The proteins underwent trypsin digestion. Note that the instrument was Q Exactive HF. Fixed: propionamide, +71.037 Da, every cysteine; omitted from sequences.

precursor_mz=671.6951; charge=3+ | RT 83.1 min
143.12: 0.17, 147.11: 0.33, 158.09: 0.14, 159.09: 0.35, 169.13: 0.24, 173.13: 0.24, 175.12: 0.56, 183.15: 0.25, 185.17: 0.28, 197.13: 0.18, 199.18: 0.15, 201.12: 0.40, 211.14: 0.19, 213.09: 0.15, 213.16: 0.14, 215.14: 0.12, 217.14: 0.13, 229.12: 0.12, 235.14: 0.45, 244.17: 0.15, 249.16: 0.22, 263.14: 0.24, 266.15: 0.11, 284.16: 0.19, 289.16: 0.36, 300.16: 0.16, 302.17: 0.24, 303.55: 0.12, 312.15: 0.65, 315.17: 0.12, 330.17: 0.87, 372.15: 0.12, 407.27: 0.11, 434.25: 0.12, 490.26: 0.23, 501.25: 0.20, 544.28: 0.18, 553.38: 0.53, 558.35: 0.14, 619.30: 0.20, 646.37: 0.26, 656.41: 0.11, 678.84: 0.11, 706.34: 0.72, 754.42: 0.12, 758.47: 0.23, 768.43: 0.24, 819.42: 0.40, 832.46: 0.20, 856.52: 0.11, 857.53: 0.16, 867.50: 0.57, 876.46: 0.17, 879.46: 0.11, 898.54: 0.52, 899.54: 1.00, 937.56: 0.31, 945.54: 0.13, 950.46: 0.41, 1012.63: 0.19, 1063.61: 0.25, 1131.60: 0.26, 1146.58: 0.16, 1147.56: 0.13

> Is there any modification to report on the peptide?
No modifications to list.

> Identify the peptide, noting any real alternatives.
LPLPPSYVPVMLSELSDR (0.99)

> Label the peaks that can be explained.
330.17 internal-LSE, 706.34 y6, 312.15 internal-LSE-H2O, 867.50 b8, 175.12 y1, 950.46 y8, 819.42 y7, 1063.61 b10, 183.15 a2, 768.43 b7, 490.26 y4, 619.30 y5, 211.14 b2, 544.28 internal-PPSYV, 1146.58 y10, 158.09 y1-NH3
Probable second peptide in the scan: VLGELWPLFGGR, 2+, precursor 672.38. Ions: 213.16 b2, 289.16 y3, 646.37 y6, 945.54 y8, 1131.60 y10